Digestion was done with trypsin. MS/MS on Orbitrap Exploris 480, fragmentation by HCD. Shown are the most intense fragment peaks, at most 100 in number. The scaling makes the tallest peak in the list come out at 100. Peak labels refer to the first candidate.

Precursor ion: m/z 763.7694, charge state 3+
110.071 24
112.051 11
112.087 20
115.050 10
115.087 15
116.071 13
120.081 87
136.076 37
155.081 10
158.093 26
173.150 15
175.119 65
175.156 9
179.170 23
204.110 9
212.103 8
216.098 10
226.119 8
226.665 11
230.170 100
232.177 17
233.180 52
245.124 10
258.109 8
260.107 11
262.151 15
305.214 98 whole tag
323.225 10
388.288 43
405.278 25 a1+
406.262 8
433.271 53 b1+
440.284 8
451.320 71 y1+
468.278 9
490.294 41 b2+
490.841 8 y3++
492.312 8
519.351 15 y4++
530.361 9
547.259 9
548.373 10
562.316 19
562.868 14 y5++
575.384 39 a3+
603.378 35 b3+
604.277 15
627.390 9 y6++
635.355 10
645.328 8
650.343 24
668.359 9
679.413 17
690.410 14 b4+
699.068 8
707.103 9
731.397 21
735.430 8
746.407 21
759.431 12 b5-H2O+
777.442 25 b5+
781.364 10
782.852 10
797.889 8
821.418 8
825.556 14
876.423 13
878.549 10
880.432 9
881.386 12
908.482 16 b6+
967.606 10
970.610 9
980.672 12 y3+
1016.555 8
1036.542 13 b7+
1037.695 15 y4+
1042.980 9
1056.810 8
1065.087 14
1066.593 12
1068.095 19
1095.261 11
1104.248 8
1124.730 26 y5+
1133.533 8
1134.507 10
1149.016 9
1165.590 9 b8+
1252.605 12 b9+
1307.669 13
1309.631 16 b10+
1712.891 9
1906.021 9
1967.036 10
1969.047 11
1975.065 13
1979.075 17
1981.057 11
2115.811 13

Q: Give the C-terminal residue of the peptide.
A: Residue: lysine (K).

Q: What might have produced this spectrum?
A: [TMTpro]-QGISSMQESGPK[TMTpro]K[TMTpro]
Conf.: 0.99

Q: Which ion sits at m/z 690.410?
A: The peak at m/z 690.410 belongs to b4+, i.e. the first 4 residues (QGIS), charge 1+.